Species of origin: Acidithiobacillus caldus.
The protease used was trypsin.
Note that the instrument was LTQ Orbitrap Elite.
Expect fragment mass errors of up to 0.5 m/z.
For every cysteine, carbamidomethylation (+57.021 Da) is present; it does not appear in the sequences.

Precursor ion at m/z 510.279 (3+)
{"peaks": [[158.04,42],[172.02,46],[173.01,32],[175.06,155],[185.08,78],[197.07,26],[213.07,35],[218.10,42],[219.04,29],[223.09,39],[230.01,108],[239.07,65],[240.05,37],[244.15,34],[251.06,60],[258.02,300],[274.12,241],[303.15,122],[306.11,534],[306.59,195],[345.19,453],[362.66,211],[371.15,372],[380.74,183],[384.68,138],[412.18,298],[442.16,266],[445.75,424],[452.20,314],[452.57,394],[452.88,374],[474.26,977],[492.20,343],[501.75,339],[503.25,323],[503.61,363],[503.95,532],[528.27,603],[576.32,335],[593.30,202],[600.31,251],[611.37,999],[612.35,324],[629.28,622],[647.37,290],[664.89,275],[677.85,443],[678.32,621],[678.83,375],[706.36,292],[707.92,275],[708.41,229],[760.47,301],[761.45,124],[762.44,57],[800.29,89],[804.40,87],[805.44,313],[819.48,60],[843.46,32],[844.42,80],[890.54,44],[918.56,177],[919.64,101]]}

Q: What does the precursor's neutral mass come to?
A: (m/z − 1.00728) × 3 = 1527.815 Da.

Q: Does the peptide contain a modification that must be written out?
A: No, none to report.

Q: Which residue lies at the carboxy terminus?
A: It is arginine (R).

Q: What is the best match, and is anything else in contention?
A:
1. YRKEEVLHEGIR - 99%

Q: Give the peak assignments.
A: 158.04: y1-NH3+, 175.06: y1+, 303.15: b2-NH3+, 345.19: y3+, 362.66: y6++, 412.18: y7++, 452.57: b11+++, 474.26: y4+, 528.27: b8++, 593.30: y5-H2O+ or b9++, 611.37: y5+, 612.35: y5+ isotope, 677.85: b11++, 706.36: b5+, 805.44: b6+, 918.56: b7+, 919.64: b7+ isotope

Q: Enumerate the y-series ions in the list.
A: y1, y3, y4, y5, y6 and y7.